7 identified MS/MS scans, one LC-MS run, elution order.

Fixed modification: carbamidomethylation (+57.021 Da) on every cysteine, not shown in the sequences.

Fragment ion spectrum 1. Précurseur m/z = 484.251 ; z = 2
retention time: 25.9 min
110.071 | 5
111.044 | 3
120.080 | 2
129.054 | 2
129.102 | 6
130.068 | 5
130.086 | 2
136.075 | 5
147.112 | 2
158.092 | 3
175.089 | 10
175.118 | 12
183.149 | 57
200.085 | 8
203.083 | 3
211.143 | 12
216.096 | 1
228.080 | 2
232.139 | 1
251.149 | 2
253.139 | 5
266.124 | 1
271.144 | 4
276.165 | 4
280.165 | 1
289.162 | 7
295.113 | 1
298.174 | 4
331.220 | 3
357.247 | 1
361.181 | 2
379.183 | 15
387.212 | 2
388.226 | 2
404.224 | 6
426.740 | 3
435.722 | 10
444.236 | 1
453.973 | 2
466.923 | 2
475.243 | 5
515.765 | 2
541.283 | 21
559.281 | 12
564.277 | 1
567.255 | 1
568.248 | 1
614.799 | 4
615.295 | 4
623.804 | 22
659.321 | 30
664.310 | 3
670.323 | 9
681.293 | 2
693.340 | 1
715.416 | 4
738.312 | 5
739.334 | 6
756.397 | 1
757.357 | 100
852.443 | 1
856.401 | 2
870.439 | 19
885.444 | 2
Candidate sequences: {"PISEHQTR": "near certain"}
Formula: C40H66N14O14
Calculated monoisotopic mass: 966.4883 Da
Species: Homo sapiens
Order not fixed by the main ion series: none
Ions assigned: Imm-H (110.071); y1-NH3 (158.092); y1 (175.118); a2 (183.149); b2 (211.143); internal-HQ (266.124); y4 2+ (271.144); y2 (276.165); b3-H2O (280.165); b3 (298.174); y6 2+ (379.183); y3 (404.224); y7 2+ (435.722); p-H2O 2+ (475.243); y4 (541.283); b5 (564.277); y5 (670.323); y6 (757.357); y7 (870.439)

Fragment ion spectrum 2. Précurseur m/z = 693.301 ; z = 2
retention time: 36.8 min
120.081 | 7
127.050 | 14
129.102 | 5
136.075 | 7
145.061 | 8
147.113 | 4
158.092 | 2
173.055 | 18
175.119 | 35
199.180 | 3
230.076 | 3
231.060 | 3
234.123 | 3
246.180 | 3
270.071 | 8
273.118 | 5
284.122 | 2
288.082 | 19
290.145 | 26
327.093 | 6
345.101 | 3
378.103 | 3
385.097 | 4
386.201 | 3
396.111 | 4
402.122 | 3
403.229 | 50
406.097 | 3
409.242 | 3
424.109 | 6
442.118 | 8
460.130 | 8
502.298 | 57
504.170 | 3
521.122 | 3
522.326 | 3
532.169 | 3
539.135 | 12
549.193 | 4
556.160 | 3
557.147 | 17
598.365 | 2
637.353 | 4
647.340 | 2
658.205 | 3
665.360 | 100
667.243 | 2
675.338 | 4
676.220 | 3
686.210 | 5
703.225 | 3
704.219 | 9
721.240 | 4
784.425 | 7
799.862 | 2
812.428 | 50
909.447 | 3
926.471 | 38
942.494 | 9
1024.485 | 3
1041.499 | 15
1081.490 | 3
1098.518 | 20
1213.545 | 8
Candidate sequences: {"GDDGDNFYVIDR": "near certain"}
Formula: C59H84N16O23
Calculated monoisotopic mass: 1384.5895 Da
Species: Homo sapiens
Order not fixed by the main ion series: G1-D2
Ions assigned: Imm-F (120.081); Imm-Y (136.075); a2 (145.061); y1-NH3 (158.092); b2 (173.055); y1 (175.119); internal-DN (230.076); internal-DD (231.060); b3-H2O (270.071); y2-NH3 (273.118); b3 (288.082); y2 (290.145); b4-H2O (327.093); b4 (345.101); y3-NH3 (386.201); internal-DGDN (402.122); y3 (403.229); b5-H2O (442.118); b5 (460.130); y4 (502.298); b6-H2O (556.160); b6-NH3 (557.147); y5 (665.360); b7-H2O (703.225); b7-NH3 (704.219); b7 (721.240); y6 (812.428); y7-NH3 (909.447); y7 (926.471); y8 (1041.499); y9-NH3 (1081.490); y9 (1098.518); y10 (1213.545)

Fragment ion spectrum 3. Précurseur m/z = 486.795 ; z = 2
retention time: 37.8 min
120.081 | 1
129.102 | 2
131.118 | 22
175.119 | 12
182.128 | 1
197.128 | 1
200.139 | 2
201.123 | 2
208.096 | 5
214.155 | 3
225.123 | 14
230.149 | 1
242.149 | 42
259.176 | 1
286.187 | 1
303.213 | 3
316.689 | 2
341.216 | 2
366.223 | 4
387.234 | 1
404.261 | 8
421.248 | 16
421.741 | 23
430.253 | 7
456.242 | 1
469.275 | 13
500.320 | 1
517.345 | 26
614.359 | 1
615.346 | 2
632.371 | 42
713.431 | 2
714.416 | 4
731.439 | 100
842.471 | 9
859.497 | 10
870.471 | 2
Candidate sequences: {"LQVDLTKR": "near certain"}
Formula: C42H77N13O13
Calculated monoisotopic mass: 971.5764 Da
Order not fixed by the main ion series: none
Ions assigned: y1 (175.119); a2 (214.155); b2-NH3 (225.123); internal-TK (230.149); b2 (242.149); y4 2+ (259.176); y2-NH3 (286.187); y2 (303.213); y5 2+ (316.689); b3 (341.216); y6 2+ (366.223); y3-NH3 (387.234); y3 (404.261); y7-H2O 2+ (421.248); y7-NH3 2+ (421.741); y7 2+ (430.253); b4 (456.242); y4-NH3 (500.320); y4 (517.345); y5-H2O (614.359); y5-NH3 (615.346); y5 (632.371); y6-H2O (713.431); y6-NH3 (714.416); y6 (731.439); y7-NH3 (842.471); y7 (859.497)

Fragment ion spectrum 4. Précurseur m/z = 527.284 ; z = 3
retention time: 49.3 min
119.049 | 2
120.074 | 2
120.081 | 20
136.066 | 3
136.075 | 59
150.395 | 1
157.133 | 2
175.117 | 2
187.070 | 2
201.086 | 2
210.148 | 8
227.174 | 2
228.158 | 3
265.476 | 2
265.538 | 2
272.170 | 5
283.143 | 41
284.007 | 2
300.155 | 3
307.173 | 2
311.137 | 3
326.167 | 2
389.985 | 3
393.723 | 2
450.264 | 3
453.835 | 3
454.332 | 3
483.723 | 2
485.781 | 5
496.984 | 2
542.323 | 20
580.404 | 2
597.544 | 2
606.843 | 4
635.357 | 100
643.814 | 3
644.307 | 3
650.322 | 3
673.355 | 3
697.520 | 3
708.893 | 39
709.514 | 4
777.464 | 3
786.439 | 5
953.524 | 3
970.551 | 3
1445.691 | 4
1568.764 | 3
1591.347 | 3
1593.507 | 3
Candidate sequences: {"YFGEIALLMNRPR": "near certain"}
Formula: C72H114N20O18S
Calculated monoisotopic mass: 1578.8341 Da
Species: Homo sapiens
Order not fixed by the main ion series: E4-I5, N10-R11
Ions assigned: Imm-F (120.081); Imm-Y (136.075); y1 (175.117); internal-GE (187.070); internal-LL (227.174); y2 (272.170); a2 (283.143); internal-GEI (300.155); b2 (311.137); y6 2+ (393.723); y7 2+ (450.264); y8 2+ (485.781); y4 (542.323); y10 2+ (606.843); y11 2+ (635.357); y5 (673.355); y12 2+ (708.893); y6 (786.439); y8-NH3 (953.524); y8 (970.551)

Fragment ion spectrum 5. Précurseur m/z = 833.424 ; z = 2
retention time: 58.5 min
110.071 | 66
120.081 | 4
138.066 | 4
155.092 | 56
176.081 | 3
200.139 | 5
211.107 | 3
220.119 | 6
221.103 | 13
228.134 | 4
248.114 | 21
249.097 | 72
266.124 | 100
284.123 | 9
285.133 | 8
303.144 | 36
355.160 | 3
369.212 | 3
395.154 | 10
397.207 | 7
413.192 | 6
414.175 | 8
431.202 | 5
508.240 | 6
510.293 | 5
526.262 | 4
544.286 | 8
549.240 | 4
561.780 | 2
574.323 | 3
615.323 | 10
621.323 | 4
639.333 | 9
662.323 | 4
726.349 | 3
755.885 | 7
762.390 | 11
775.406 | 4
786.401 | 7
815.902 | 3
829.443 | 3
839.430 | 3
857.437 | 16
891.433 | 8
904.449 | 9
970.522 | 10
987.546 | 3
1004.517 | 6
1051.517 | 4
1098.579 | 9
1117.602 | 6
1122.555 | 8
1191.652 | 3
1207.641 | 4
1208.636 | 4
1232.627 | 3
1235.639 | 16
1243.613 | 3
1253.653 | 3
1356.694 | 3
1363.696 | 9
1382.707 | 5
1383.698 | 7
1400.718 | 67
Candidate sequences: {"HQPADLLEFALQHF": "near certain"}
Formula: C78H112N20O21
Calculated monoisotopic mass: 1664.8311 Da
Species: Homo sapiens
Order not fixed by the main ion series: H1-Q2, P3-A4, H13-F14
Ions assigned: Imm-H (110.071); Imm-F (120.081); b2-H2O (248.114); b2-NH3 (249.097); b2 (266.124); internal-PAD (284.123); y2-H2O (285.133); y2 (303.144); internal-PADL (397.207); y3-H2O (413.192); y3-NH3 (414.175); y3 (431.202); internal-PADLL (510.293); b9 2+ (526.262); y4 (544.286); b5 (549.240); b10 2+ (561.780); y5 (615.323); internal-PADLLE (639.333); b6 (662.323); y13-H2O 2+ (755.885); y6 (762.390); b7 (775.406); y7 (891.433); b8 (904.449); y8 (1004.517); b9 (1051.517); y9 (1117.602); b10 (1122.555); a11 (1207.641); a11 isotope (1208.636); y10 (1232.627); b11 (1235.639); b12 (1363.696); y12-H2O (1382.707); y12-NH3 (1383.698); y12 (1400.718)

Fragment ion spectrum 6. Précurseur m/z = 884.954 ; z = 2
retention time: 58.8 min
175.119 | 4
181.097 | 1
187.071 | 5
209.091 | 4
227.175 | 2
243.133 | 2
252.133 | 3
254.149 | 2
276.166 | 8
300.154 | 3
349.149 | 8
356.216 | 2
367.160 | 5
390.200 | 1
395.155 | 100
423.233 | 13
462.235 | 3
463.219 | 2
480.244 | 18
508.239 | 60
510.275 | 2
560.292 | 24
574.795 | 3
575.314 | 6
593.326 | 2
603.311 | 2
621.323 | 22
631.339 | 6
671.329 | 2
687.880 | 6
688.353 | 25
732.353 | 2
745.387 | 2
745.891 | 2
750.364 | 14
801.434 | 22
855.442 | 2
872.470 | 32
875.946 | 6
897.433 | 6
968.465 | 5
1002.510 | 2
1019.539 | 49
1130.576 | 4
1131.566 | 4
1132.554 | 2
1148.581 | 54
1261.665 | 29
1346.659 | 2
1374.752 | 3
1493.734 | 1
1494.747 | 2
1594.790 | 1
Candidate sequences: {"[-17.0265]-QPADLLEFALQHFTR": "near certain"}
Formula: C82H121N21O23
Calculated monoisotopic mass: 1767.8944 Da
Species: Homo sapiens
Order not fixed by the main ion series: Q1-P2
Ions assigned: y1 (175.119); a2 (181.097); internal-AD (187.071); b2 (209.091); internal-LL (227.175); internal-LE (243.133); a3 (252.133); y2 (276.166); internal-ADL (300.154); internal-LLE (356.216); a4 (367.160); internal-LEF (390.200); b4 (395.155); y3 (423.233); a5 (480.244); b5 (508.239); y8 2+ (510.275); y4 (560.292); y9 2+ (574.795); a6 (593.326); b6-H2O (603.311); b6 (621.323); y10 2+ (631.339); y5-NH3 (671.329); y11 2+ (687.880); y5 (688.353); b7-H2O (732.353); y12 2+ (745.387); y12 2+ isotope (745.891); b7 (750.364); y6 (801.434); y7-NH3 (855.442); y7 (872.470); p-H2O 2+ (875.946); b8 (897.433); b9 (968.465); y8-NH3 (1002.510); y8 (1019.539); y9-H2O (1130.576); y9 (1148.581); y10 (1261.665); b12 (1346.659); y11 (1374.752); b13 (1493.734); b13 isotope (1494.747); b14 (1594.790)

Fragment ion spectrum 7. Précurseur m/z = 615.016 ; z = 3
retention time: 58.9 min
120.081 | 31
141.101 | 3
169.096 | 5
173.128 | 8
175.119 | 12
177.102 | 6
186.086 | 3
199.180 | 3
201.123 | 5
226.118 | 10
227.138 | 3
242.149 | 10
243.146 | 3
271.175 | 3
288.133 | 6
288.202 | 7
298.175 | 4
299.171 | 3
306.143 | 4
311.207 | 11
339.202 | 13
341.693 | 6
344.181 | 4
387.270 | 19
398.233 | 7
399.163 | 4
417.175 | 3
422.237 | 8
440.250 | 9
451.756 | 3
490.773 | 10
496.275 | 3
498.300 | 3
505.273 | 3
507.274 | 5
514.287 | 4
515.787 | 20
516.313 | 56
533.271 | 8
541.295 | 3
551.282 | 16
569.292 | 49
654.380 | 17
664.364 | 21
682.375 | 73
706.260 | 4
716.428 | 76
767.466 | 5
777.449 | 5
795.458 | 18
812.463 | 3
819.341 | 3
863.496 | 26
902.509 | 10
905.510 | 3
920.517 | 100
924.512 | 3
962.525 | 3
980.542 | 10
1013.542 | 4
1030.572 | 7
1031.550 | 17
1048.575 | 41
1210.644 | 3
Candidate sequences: {"PAGLTELLQGFTVEVLR": "near certain"}
Formula: C84H139N21O25
Calculated monoisotopic mass: 1842.0251 Da
Species: Homo sapiens
Order not fixed by the main ion series: P1-A2, T12-V13
Ions assigned: Imm-F (120.081); a2 (141.101); b2 (169.096); internal-TV-CO (173.128); y1 (175.119); internal-QG (186.086); internal-TV (201.123); b3 (226.118); internal-LQ (242.149); y2-NH3 (271.175); internal-GFT-H2O (288.133); y2 (288.202); internal-LQG (299.171); internal-GFT (306.143); a4 (311.207); b4 (339.202); internal-LTE (344.181); y3 (387.270); b5-H2O (422.237); b5 (440.250); y8-H2O 2+ (451.756); y4-H2O (498.300); y9-H2O 2+ (515.787); y4 (516.313); a6 (541.295); b6-H2O (551.282); b6 (569.292); a7 (654.380); b7-H2O (664.364); b7 (682.375); y6 (716.428); a8 (767.466); b8-H2O (777.449); b8 (795.458); y7 (863.496); y8-H2O (902.509); b9-H2O (905.510); y8 (920.517); b10-H2O (962.525); b10 (980.542); y9-H2O (1030.572); y9-NH3 (1031.550); y9 (1048.575); b12-H2O (1210.644)

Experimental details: The sample originates from Homo sapiens. Which fragmentation method? HCD.